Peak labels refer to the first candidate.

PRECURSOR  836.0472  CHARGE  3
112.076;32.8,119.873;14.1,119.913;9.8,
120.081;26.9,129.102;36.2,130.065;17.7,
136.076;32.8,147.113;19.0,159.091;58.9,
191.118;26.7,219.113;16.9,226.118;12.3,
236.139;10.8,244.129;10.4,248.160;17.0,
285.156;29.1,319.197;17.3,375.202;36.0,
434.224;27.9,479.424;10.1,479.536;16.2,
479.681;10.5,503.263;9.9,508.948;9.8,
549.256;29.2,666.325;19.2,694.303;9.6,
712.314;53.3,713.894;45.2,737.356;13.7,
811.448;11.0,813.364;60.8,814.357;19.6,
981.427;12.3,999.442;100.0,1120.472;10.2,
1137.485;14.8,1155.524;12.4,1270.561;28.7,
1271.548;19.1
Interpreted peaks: 147.113: y1 +K | 248.160: y2 +T | 319.197: y3 +A | 434.224: y4 +D | 549.256: y5 +D | 712.314: y6 +Y | 813.364: y7 +T | 999.442: y8 +W | 1155.524: y10 +GV | 1270.561: y11 +D | 219.113: b2 +AF | 375.202: b3 +K(+27.99) | 503.263: b4 +Q | 666.325: b5 +Y | 737.356: b6 +A | 1137.485: b10 | 129.102: y1-H2O | 694.303: y6-H2O | 981.427: y8-H2O | 1120.472: b10-NH3 | 191.118: a2 | 285.156: K(+27.99)Q internal | 120.081: Imm-F | 136.076: Imm-Y | 159.091: Imm-W
Potential peptides:
1. AFK(+27.99)QYANDNGVDGVWTYDDATK (0.75)
2. (+27.99)-AFKQYANDNGVDGVWTYDDATK (0.10)
Localization is not certain.
From protein: Immunoglobulin G-binding protein G (spg, P06654) | Location: 325-346 | Protein's organism: Streptococcus sp.

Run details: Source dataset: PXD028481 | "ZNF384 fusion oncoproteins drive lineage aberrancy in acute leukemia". Species sampled: Homo sapiens. The protease here was trypsin. The instrument was Q Exactive, and the fragmentation method was HCD.